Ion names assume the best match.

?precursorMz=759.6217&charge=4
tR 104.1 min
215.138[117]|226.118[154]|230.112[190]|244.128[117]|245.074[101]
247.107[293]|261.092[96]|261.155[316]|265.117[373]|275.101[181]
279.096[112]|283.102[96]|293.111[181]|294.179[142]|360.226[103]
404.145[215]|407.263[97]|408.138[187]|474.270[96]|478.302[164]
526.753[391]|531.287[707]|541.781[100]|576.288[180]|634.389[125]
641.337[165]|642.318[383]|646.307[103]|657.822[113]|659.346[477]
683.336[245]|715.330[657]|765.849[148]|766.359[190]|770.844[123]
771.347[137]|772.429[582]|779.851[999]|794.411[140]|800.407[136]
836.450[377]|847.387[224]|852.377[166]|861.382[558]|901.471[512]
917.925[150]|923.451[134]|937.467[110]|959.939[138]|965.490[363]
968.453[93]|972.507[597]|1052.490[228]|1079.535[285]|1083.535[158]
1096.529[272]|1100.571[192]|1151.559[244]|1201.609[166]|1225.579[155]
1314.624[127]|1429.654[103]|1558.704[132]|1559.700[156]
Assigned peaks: b13^2 779.851, y5 531.287, b12^2 715.330, y9 972.507, y7 772.429, b14^2 861.382, y8 901.471, y6 659.346, b9^2 526.753, y6-NH3 642.318, internal-EY-CO 265.117, y2 261.155, b10 1151.559, b9 1052.490, y10 1100.571, internal-TQ 230.112, internal-YDE 408.138, internal-EY 293.111, internal-EY-H2O 275.101, b10^2 576.288, y11 1201.609, b14-H2O^2 852.377, y10-NH3 1083.535, b13 isotope 1559.700, b15^2 917.925, b16-NH3^2 959.939, b13-NH3^2 771.347, b7 800.407, b13 1558.704, b11 1314.624, b13-H2O^2 770.844, internal-LT 215.138, y2-NH3 244.128, b11^2 657.822, internal-YD 279.096, b8 937.467, b12 1429.654, y3 360.226, internal-DE 245.074, y10-H2O^2 541.781, y4 474.270, b16^2 968.453
Proposed peptide: SLDKNLEHDVYDEYLTQAEIQGNVNK, secure
Modified residues: none
Formula: C131H203N35O48
Monoisotopic mass: 3034.4520 Da
Precursor error: +1.9 ppm
Backbone bonds with an ion: 18 of 25
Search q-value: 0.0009
Order not shown by the fragments: S1-E7, N25-K26

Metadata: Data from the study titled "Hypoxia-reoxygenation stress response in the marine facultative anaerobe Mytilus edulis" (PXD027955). Species of origin: Mytilus edulis. Sample details: material: digestive gland mitochondria; extract: phosphoprotein enrichment; treatment: hypoxia-reoxygenation (10 min anoxia, 15 min reoxygenation). Enzyme used for proteolysis: trypsin. MS/MS acquired on Q Exactive.